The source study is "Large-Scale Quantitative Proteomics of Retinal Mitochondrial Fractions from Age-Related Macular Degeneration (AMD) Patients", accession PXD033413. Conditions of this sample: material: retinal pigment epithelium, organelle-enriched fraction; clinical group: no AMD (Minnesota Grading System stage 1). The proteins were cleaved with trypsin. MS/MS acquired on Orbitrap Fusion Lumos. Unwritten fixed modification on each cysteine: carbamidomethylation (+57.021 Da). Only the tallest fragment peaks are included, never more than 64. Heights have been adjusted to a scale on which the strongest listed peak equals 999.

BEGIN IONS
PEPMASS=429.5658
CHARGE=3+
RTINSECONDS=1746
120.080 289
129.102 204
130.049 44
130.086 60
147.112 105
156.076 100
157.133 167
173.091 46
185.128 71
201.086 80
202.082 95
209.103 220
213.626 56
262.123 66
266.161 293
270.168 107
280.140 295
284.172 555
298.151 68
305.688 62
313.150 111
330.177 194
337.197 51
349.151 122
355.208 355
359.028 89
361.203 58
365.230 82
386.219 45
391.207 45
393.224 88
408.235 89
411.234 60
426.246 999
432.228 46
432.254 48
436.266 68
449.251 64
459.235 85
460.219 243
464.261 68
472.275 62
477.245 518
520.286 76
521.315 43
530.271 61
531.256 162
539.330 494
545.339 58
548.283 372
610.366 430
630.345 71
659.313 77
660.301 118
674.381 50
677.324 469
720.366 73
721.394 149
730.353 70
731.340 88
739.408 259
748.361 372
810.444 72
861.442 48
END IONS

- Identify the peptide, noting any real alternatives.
  KSNFAEALAAHK
Assignment confidence: 0.99
Next best: none

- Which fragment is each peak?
  Imm-F at 120.080 | y(1)-H2O at 129.102 | y(1)-NH3 at 130.086 | y(1) at 147.112 | int. AL-CO at 157.133 | int. AE-CO at 173.091 | int. AL at 185.128 | int. AE at 201.086 | int. SN at 202.082 | int. AH at 209.103 | y(4)++ at 213.626 | y(2)-H2O at 266.161 | y(5)++ at 270.168 | int. AAH at 280.140 | y(2) at 284.172 | y(6)++ at 305.688 | b(3)-NH3 at 313.150 | b(3) at 330.177 | y(3)-H2O at 337.197 | int. SNF at 349.151 | y(3) at 355.208 | y(7)-H2O++ at 361.203 | int. LAAH at 393.224 | y(4)-H2O at 408.235 | y(4) at 426.246 | a(4) at 449.251 | b(4)-H2O at 459.235 | b(4)-NH3 at 460.219 | b(4) at 477.245 | a(5) at 520.286 | b(5)-H2O at 530.271 | b(5)-NH3 at 531.256 | y(5) at 539.330 | b(5) at 548.283 | y(6) at 610.366 | b(6)-H2O at 659.313 | b(6)-NH3 at 660.301 | b(6) at 677.324 | a(7) at 720.366 | y(7)-H2O at 721.394 | b(7)-H2O at 730.353 | b(7)-NH3 at 731.340 | y(7) at 739.408 | b(7) at 748.361 | y(8) at 810.444 | b(8) at 861.442

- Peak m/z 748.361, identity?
  At m/z 748.361: b(7), corresponding to the first 7 residues (KSNFAEA), charge 1+.